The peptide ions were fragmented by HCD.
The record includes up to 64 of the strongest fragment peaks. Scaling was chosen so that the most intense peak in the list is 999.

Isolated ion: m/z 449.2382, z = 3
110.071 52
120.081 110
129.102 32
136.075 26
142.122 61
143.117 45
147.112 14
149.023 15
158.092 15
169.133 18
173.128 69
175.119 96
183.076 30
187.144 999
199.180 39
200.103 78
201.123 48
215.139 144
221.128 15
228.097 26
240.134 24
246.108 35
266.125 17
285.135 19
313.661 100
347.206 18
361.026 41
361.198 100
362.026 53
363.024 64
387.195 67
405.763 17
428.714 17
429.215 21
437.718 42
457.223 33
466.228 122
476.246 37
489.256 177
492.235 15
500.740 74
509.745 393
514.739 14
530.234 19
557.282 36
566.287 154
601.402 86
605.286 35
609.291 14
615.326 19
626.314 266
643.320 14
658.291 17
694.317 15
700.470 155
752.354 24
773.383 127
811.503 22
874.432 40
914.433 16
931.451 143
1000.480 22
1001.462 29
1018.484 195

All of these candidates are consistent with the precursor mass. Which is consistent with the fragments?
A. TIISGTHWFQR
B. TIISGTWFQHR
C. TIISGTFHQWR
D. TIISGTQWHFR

C. The b and y ion matches total 11 for A, 11 for B, 15 for C and 11 for D.

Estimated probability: 0.99
Marked peaks: y1 = 175.119; y2 = 361.198; y3 = 489.256; y4 = 626.314; y4++ = 313.661; y5 = 773.383; y5++ = 387.195; y6 = 874.432; y6++ = 437.718; y7 = 931.451; y7++ = 466.228; y8 = 1018.484; y8++ = 509.745; y9++ = 566.287; b2 = 215.139; y1-NH3 = 158.092; y4-NH3 = 609.291; y6-H2O++ = 428.714; y7-NH3 = 914.433; y7-H2O++ = 457.223; y8-H2O = 1000.480; y8-NH3 = 1001.462; y8-H2O++ = 500.740; y9-H2O++ = 557.282; a2 = 187.144; int. IS-CO = 173.128; int. IS = 201.123; int. SGT-H2O = 228.097; int. SGT = 246.108; int. HQ = 266.125; int. FH = 285.135; immonium H = 110.071; immonium F = 120.081